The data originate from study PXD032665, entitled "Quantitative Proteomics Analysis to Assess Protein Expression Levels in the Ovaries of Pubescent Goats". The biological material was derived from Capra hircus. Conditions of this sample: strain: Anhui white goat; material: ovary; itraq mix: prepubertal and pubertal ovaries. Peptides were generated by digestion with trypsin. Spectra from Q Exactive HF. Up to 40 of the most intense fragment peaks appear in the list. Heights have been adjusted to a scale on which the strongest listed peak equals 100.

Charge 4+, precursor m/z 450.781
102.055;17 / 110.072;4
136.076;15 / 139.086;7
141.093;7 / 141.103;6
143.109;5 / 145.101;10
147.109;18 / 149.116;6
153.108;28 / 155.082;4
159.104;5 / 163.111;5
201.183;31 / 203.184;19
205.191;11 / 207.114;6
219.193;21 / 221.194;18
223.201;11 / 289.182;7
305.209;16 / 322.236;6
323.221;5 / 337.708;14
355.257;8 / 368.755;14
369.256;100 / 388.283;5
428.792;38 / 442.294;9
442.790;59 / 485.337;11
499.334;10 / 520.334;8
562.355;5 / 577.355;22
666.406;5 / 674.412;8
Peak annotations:
520.33 y2
577.36 y3
289.18 y3^2+
674.41 y4
337.71 y4^2+
369.26 b1^2+
442.79 b2^2+
499.33 b3^2+
102.06 imm. E
305.21 cleaved tag
Assignment: [iTRAQ8plex]-K[iTRAQ8plex]FLEPGS[Dehydrated]K[iTRAQ8plex], 0.90
Mods: an iTRAQ 8-plex tag on the N-terminus, an iTRAQ 8-plex tag on K1, dehydration on S7 and an iTRAQ 8-plex tag on K8; Chemical formula: C63[13C]21H138N19[15N]3O20; Theoretical neutral mass: 1799.1073 Da; Matched intensity: 43%; Backbone bonds with an ion: 6 of 7; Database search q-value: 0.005; Species: Capra hircus; Order not fixed by the main ion series: S7-K8